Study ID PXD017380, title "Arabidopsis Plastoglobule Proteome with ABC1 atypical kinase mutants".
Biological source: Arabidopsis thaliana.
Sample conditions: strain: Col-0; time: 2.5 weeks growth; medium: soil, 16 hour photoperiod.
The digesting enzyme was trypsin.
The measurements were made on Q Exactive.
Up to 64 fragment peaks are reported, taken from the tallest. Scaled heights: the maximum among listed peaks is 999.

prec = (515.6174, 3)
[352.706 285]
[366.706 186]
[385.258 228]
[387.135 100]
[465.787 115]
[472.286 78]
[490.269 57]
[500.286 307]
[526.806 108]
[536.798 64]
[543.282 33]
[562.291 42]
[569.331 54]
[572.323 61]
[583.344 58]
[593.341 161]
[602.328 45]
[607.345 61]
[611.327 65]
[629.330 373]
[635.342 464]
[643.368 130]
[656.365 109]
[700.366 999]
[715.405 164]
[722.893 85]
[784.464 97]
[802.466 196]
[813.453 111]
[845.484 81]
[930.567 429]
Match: TIKEYPIAEDLPR (very strong, 99%)
PTMs: none
Chemical formula: C70H113N17O22
Error: +3.7 ppm
Stretches of unproven order: T1-E4, L11-R13
Fragment annotation: 366.706 b_6²⁺ | 385.258 y_3 | 472.286 b_4 | 500.286 y_4 | 607.345 a_5 | 611.327 y_5-H2O | 629.330 y_5 | 635.342 b_5 | 700.366 y_6 | 813.453 y_7 | 845.484 b_7